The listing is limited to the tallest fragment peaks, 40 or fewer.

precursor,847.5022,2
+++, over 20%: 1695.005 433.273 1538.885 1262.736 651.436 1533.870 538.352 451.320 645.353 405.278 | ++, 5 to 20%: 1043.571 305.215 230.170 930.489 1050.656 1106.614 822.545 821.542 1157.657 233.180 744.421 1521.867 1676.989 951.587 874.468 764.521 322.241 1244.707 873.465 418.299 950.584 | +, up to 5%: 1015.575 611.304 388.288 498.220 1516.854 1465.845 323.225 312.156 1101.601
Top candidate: (tmtpro)-QPDVEGILSK(tmtpro) 0.99
Modifications: a TMTpro tag on the N-terminus and a TMTpro tag on K10
Chemical formula: C63[13C]14H130N14[15N]4O23
Calculated mass: 1692.9907 Da
Bonds covered: 8 of 9
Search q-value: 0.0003
Taxon: Python bivittatus
Precursor neutral mass: 1692.990 Da
Fragment ions:
| m/z | ion |
|---|---|
| 451.320 | y1 |
| 538.352 | y2 |
| 651.436 | y3 |
| 764.521 | y4 |
| 821.542 | y5 |
| 950.584 | y6 |
| 433.273 | b1 |
| 645.353 | b3 |
| 744.421 | b4 |
| 873.465 | b5 |
| 930.489 | b6 |
| 1043.571 | b7 |
| 1244.707 | y9-NH3 |
| 405.278 | a1 |
| 1015.575 | a7 |
| 312.156 | int PDV |
| 498.220 | int PDVEG |
| 611.304 | int PDVEGI |
| 305.215 | whole tag |

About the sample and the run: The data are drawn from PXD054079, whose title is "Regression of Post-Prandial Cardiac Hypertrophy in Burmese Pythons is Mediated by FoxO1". Species sampled: Python bivittatus. Sample conditions: material: heart ventricle tissue; mixed: pooled feeding timepoints (TMT multiplex). Digestion protease: trypsin. Recorded on Q Exactive HF-X. The peak lists were processed by MaxQuant, which moves fragments of known charge to their 1+ m/z.